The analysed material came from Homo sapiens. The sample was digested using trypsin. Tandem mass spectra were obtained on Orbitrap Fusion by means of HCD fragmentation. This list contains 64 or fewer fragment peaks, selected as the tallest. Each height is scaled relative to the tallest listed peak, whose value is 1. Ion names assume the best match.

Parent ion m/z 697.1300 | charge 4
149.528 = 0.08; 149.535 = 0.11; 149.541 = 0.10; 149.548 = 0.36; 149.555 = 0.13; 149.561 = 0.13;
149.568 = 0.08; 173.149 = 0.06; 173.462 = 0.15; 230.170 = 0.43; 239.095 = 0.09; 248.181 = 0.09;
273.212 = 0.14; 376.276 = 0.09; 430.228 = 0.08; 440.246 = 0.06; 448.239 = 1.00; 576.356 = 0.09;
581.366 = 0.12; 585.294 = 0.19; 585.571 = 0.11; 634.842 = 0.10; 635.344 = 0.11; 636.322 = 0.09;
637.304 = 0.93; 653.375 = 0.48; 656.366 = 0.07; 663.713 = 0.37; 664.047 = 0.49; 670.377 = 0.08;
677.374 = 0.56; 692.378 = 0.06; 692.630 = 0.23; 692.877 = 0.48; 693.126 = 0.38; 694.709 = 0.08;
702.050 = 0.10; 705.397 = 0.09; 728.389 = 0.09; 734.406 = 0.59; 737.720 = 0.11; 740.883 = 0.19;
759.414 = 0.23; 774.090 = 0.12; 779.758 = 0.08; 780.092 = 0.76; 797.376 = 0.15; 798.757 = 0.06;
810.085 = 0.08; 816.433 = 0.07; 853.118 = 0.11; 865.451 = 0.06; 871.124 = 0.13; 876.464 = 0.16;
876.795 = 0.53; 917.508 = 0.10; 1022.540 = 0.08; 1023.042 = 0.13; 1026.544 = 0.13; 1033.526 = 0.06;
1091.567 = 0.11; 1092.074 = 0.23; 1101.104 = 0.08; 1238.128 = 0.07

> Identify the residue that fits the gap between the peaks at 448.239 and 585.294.
Between the peaks lies a gap of 137.055, matching histidine (H), for which the residue mass is 137.059.

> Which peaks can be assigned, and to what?
230.170,cleaved tag
376.276,y1
448.239,b1
576.356,y3
585.294,b2
634.842,b6++
635.344,b6++ M+1
653.375,y7++
663.713,y11+++
664.047,y11+++ M+1
692.630,precursor-H2O++++
692.877,precursor-NH3++++
693.126,precursor-NH3++++ M+1
702.050,y12+++
705.397,y4
734.406,y13+++
740.883,b8++
759.414,y9++
780.092,y14+++
797.376,b4
816.433,y10++
1101.104,y13++

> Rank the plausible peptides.
1) [+229.1629]-W[+31.9898]HPDK[+229.1629]NPDNK[+229.1629]EEAEK[+229.1629], probability 0.90